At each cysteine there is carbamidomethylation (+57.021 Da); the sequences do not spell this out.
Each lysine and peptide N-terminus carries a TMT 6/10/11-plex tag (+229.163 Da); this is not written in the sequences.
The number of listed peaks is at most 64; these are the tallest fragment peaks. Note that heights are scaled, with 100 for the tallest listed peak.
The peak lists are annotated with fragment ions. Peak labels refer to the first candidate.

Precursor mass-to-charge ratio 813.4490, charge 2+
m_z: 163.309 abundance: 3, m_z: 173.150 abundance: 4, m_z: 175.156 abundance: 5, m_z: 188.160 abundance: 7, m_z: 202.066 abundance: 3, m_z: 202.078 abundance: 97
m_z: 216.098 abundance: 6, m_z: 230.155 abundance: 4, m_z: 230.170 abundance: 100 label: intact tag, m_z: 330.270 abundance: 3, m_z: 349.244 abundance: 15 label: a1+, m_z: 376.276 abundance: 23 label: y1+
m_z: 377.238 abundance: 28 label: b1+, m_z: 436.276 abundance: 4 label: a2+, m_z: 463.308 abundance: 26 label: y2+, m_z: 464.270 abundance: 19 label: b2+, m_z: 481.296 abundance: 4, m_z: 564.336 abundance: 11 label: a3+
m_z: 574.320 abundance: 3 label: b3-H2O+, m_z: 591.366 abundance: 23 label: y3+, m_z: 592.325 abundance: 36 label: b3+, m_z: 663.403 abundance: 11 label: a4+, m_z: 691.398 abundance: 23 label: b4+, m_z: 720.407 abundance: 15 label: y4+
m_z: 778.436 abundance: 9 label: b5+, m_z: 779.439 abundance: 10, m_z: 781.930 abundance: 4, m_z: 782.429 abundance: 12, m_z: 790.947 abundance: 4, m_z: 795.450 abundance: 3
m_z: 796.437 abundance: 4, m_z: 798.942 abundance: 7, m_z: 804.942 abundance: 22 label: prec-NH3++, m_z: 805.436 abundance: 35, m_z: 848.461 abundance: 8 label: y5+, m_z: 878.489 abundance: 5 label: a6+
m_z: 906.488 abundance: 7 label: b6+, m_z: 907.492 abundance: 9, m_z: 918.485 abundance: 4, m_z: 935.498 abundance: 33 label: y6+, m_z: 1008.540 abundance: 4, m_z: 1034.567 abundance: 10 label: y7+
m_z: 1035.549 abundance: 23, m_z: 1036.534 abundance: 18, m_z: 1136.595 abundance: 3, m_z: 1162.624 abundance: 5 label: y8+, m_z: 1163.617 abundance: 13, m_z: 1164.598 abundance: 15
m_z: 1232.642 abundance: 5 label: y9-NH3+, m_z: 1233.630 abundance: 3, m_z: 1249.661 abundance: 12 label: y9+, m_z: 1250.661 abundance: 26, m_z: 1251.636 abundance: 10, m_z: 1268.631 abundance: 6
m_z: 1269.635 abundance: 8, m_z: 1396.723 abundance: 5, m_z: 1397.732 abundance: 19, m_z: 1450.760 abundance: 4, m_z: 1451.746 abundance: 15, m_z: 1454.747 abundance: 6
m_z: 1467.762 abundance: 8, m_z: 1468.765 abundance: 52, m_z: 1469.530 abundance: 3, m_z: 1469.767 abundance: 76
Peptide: FSQVSQEQSK
Match confidence: secure
Not ruled out: -
Calculated monoisotopic mass: 1624.8826 Da
Mass error: +0.5 ppm
Explained intensity: 46%
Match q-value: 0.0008
Order not shown by the fragments: none

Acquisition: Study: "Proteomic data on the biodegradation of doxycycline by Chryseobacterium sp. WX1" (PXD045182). Material from Chryseobacterium sp. P567 was analysed. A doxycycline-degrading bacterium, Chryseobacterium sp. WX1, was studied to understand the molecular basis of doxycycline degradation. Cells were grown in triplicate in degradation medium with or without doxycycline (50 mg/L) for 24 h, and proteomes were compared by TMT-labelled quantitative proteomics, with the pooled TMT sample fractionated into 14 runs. Recorded for this sample: strain: WX1; material: cells; time: 24 h; medium: doxycycline degradation medium. Protease for the digest: trypsin. Acquisition details: instrument Orbitrap Exploris 480, fragmentation HCD.